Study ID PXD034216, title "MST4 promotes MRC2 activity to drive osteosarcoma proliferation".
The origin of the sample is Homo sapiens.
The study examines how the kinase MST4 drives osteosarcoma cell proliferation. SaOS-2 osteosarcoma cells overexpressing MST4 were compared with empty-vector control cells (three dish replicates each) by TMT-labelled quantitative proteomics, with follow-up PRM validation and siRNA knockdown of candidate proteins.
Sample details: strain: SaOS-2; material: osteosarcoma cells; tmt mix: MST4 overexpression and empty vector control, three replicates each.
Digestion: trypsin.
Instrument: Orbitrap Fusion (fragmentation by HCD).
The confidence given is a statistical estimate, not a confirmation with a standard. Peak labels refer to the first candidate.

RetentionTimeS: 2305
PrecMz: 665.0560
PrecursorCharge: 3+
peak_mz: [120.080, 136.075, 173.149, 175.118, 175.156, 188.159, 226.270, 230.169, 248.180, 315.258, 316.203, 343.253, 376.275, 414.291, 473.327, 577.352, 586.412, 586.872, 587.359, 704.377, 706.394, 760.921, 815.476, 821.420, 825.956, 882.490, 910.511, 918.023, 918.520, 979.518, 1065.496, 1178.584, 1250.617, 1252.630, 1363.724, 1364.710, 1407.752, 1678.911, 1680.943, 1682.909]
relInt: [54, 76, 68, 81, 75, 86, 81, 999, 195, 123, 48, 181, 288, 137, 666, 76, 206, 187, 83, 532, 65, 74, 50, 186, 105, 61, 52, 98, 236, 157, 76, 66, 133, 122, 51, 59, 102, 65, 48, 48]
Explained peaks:
376.275,y1
473.327,y2
586.412,y3
815.476,y5
586.872,y6++
825.956,y10++
343.253,b1
414.291,b2
577.352,b3
706.394,b4
821.420,b5
1407.752,b8
704.377,b8++
760.921,b9++
315.258,a1
136.075,immonium Y
230.169,cleaved tag
Assignment: (+229.16)-LAYEDK(+229.16)NDIPK(+229.16)
Chance of being right: 99%
Modified residues: a TMT 6/10/11-plex tag on the N-terminus, a TMT 6/10/11-plex tag on K6 and a TMT 6/10/11-plex tag on K11
Matched intensity: 67%
Cleavages seen: 9 of 10
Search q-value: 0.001
Species: Homo sapiens
Precursor neutral mass: 1992.146 Da
Residues whose order the peaks leave open: N7-D8